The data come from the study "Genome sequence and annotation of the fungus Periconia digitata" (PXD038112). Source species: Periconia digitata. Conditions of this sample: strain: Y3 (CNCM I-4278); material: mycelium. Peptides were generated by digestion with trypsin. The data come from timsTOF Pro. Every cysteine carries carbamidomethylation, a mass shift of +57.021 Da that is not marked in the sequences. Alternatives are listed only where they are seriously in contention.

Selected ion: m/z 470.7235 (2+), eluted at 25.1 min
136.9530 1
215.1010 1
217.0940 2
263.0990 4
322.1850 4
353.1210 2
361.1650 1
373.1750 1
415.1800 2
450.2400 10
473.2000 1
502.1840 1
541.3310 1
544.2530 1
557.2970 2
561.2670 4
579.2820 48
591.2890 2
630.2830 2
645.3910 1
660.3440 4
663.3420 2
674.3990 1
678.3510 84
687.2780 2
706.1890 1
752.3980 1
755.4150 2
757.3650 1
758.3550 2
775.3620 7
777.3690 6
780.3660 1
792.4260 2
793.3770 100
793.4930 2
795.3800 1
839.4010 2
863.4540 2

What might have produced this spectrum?
FDVEQFR
Conf.: 99%

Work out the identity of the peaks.
215.1010 internal DV, 263.0990 b2, 322.1850 y2, 450.2400 y3, 473.2000 b4-H2O, 561.2670 y4-H2O, 579.2820 y4, 660.3440 y5-H2O, 678.3510 y5, 775.3620 y6-H2O, 793.3770 y6

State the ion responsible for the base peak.
The ion at m/z 793.3770 is y6, corresponding to the last 6 residues (DVEQFR), charge 1+.

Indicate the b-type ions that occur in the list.
b2.